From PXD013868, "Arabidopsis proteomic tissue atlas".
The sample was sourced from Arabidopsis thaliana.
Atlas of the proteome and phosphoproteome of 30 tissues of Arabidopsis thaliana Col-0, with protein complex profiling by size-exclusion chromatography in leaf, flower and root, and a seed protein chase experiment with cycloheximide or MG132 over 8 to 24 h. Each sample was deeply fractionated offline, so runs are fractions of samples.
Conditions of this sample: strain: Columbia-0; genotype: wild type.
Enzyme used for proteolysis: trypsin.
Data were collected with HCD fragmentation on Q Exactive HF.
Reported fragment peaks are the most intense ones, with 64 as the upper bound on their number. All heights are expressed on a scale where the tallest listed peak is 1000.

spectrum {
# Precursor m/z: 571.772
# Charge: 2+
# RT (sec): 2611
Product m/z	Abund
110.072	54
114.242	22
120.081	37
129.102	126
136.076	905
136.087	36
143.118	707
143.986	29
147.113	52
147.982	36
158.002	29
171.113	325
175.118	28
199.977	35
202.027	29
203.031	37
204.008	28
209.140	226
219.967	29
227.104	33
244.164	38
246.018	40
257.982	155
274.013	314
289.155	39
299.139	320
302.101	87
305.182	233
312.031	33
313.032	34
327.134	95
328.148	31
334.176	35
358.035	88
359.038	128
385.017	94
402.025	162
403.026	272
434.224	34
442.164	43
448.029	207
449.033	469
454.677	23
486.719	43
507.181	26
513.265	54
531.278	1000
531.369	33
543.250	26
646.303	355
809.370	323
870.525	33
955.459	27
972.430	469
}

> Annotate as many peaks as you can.
147.11,y(1)
305.18,y(3)
434.22,y(4)
531.28,y(5)
646.30,y(6)
809.37,y(7)
972.43,y(8)
486.72,y(8)++
171.11,b(2)
334.18,b(3)
129.10,y(1)-H2O
513.27,y(5)-H2O
143.12,a(2)
227.10,int PE
299.14,int YY-CO
327.13,int YY
328.15,int PET
442.16,int YYD
136.08,immonium Y

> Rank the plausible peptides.
AVYYDPETGK - very strong, 99%